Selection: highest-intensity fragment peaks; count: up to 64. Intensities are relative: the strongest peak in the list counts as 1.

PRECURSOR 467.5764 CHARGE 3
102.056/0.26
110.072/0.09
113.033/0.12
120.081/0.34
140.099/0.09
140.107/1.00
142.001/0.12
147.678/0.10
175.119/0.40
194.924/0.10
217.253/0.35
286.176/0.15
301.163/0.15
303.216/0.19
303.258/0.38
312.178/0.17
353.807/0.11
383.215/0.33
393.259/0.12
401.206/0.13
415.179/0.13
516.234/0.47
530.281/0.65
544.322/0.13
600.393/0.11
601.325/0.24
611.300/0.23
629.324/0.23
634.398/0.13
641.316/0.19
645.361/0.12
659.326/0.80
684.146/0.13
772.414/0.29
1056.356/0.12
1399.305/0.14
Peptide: TK(+56.03)DDIIEFAHR (leaning)
Neutral mass: 1399.707 Da
Assigned peaks: 102.056 Imm-E; 110.072 Imm-H; 120.081 Imm-F; 175.119 y(1); 286.176 b(2); 312.178 y(2); 383.215 y(3); 401.206 b(3); 516.234 b(4); 530.281 y(4); 611.300 b(5)-H2O; 629.324 b(5); 641.316 y(5)-H2O; 659.326 y(5); 772.414 y(6)

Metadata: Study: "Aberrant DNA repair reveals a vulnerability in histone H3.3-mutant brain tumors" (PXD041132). The origin of the sample is Homo sapiens. Experimental condition: strain: U2OS; material: cells (histone gel bands from total extract). Protease used: trypsin. Data were collected with HCD fragmentation on Q Exactive HF.